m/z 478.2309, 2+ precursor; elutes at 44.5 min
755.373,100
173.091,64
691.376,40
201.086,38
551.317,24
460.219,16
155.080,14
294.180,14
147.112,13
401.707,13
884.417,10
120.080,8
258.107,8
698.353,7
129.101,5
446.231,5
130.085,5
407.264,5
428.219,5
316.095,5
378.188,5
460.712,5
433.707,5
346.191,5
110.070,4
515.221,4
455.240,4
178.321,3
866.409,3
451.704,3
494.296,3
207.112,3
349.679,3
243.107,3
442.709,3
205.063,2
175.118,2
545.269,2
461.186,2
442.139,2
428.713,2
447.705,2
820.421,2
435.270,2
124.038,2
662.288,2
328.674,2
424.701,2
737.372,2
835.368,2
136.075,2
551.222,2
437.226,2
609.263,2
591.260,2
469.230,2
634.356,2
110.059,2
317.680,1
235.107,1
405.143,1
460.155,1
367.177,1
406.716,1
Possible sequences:
- AEGM[+15.9949]GSLFK (99%)
PTMs: oxidation on M4
Precursor mass error: -0.9 ppm
Cleavages seen: 8 of 8
Ions assigned: 120.080 is F immonium | 129.101 is y1-H2O | 130.085 is y1-NH3 | 147.112 is y1 | 173.091 is a2 | 201.086 is b2 | 205.063 is int. GM[+15.9949] | 258.107 is b3 | 294.180 is y2 | 317.680 is y6-CH4SO++ | 346.191 is y7-CH4SO++ | 349.679 is y6++ | 378.188 is y7++ | 405.143 is b4 | 407.264 is y3 | 433.707 is y8-H2O++ | 442.709 is y8++ | 446.231 is prec-CH4SO++ | 469.230 is prec-H2O++ | 494.296 is y4 | 551.317 is y5 | 634.356 is y6-CH4SO | 662.288 is b7 | 691.376 is y7-CH4SO | 698.353 is y6 | 737.372 is y7-H2O | 755.373 is y7 | 820.421 is y8-CH4SO | 866.409 is y8-H2O | 884.417 is y8

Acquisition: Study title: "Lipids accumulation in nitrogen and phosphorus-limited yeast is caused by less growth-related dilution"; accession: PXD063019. Species in the dataset: Yarrowia lipolytica and Rhodotorula toruloides. Sample details: strain: IFO0880; material: cells; method: label-free data-dependent acquisition, Orbitrap Fusion Lumos. Protease used: trypsin. Note that fragmentation was by HCD.